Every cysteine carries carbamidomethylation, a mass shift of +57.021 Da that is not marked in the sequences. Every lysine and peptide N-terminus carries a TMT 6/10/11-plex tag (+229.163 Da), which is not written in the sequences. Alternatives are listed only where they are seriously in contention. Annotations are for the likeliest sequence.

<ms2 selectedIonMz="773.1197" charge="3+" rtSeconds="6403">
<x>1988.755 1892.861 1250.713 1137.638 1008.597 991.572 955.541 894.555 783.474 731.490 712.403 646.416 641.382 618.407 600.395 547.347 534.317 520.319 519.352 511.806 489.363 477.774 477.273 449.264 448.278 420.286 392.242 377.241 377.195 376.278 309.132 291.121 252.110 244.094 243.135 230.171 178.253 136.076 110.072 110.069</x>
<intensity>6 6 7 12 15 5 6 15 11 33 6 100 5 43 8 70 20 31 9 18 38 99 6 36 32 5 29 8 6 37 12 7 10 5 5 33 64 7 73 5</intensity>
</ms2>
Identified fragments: {"y1": 376.28, "y2": 489.36, "y3": 618.41, "y4": 731.49, "y5": 894.56, "y6": 1008.60, "y7": 1137.64, "b1": 377.24, "b2": 448.28, "b3": 547.35, "b4": 646.42, "b5": 783.47, "b5 2+": 392.24, "b6 2+": 449.26, "b7 2+": 477.77, "b8 2+": 534.32, "b11 2+": 712.40, "y3-H2O": 600.40, "y6-NH3": 991.57, "a2": 420.29, "a3": 519.35, "int(IE)": 243.14, "int(EN)": 244.09, "int(HN)": 252.11, "int(HNG)": 309.13, "H immonium": 110.07, "Y immonium": 136.08, "cleaved tag": 230.17}
Best candidate: FAVVHNGIIENYIELK
Match probability: 0.99
Modified residues: only the fixed ones
Monoisotopic mass: 2316.3247 Da
Bond coverage: 15 of 15
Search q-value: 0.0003
Protein's organism: Desulfitobacterium hafniense
Precursor neutral mass: 2316.337 Da

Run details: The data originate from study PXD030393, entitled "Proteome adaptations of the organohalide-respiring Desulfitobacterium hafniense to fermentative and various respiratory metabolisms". Material from Desulfitobacterium hafniense DCB-2 was analysed. enzyme=trypsin. Recorded with HCD fragmentation (instrument: Orbitrap Fusion Lumos).